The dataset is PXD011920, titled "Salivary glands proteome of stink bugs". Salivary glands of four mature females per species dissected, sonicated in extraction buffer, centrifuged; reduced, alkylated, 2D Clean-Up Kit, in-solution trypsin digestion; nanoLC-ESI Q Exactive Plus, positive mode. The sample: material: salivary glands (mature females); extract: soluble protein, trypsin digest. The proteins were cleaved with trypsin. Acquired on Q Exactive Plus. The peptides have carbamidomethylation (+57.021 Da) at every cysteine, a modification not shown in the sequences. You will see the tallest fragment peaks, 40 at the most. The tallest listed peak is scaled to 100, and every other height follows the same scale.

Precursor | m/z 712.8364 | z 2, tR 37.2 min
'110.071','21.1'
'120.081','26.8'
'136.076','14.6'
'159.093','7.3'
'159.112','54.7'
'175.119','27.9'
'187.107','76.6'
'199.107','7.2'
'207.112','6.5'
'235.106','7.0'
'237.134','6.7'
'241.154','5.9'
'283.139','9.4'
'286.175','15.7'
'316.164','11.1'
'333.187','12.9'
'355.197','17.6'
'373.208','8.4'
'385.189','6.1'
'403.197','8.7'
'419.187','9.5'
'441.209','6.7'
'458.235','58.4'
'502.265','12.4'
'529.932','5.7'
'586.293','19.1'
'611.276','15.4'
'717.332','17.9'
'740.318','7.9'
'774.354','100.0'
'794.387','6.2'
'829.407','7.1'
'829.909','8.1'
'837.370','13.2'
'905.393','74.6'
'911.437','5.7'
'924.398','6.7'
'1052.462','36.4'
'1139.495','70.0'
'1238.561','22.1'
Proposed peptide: SVVSFMGMQPADR, confident
Mods: none; Elemental formula: C60H97N17O19S2; Matched intensity: 79%; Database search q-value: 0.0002; Order not fixed by the main ion series: S1-V2, P10-D12
Ion assignments:
774.354 → y(7)
187.107 → b(2)
905.393 → y(8)
1139.495 → y(10)
458.235 → y(4)
159.112 → a(2)
1052.462 → y(9)
175.119 → y(1)
120.081 → immonium F
1238.561 → y(11)
586.293 → y(5)
717.332 → y(6)
355.197 → b(4)-H2O
286.175 → b(3)
611.276 → y(11)-NH3^2
502.265 → b(5)-H2O
373.208 → b(4)
235.106 → int. SF
441.209 → y(4)-NH3
207.112 → int. SF-CO